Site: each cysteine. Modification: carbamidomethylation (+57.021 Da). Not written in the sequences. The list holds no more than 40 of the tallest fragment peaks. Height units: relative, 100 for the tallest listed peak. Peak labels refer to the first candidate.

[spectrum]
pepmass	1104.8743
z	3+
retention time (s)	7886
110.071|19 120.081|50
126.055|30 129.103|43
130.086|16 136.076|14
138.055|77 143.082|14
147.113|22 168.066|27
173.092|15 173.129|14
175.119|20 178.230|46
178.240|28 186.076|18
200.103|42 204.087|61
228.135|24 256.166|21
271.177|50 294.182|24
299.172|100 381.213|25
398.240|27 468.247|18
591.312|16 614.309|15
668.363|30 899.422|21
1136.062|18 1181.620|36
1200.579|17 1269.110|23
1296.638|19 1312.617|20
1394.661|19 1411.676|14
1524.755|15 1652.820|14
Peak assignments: {"H immonium": 110.071, "F immonium": 120.081, "y1-18": 129.103, "y1-17": 130.086, "Y immonium": 136.076, "b1": 143.082, "y1": 147.113, "b2": 200.103, "internal-VQ": 228.135, "internal-GVV": 256.166, "a3": 271.177, "y2": 294.182, "b3": 299.172, "y3": 381.213, "b4": 398.240, "y4": 468.247, "y10^2": 591.312, "y6": 668.363, "y20^2": 1136.062, "y10": 1181.620, "y22^2": 1269.110, "y11": 1296.638, "y23^2": 1312.617, "y12": 1411.676, "y13": 1524.755, "y14": 1652.820}
Candidate: [Carbamyl]-VGVVQYSHEGTFEAIQLDDERIDSLSSFK
Estimated probability: 85%
Not ruled out: anything else (15%)
Modifications: carbamylation on the N-terminus | Precursor error: +1.9 ppm | Explained intensity: 64% | Backbone bonds with an ion: 17 of 28 | From protein: Collagen alpha-2(VI) chain (COL6A2, P12110) | Protein positions: 660-688 | Observed mass: 3311.601 Da | Order not shown by the fragments: Q5-Y6, H8-E9, G10-I15, E20-D23, S24-L25

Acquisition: Sample source (organism): Homo sapiens. Experimental condition: material: nucleus pulposus; clinical group: adolescent idiopathic scoliosis (young, non-degenerated); treatment: ex vivo explant culture with heavy arginine and lysine in hypoxia (1% oxygen); time: 7 days; medium: arginine- and lysine-free alpha-MEM with 10% dialysed FBS, Arg6 and Lys4. Digestion was done with trypsin. Fragmentation: HCD; instrument: Orbitrap Fusion Lumos.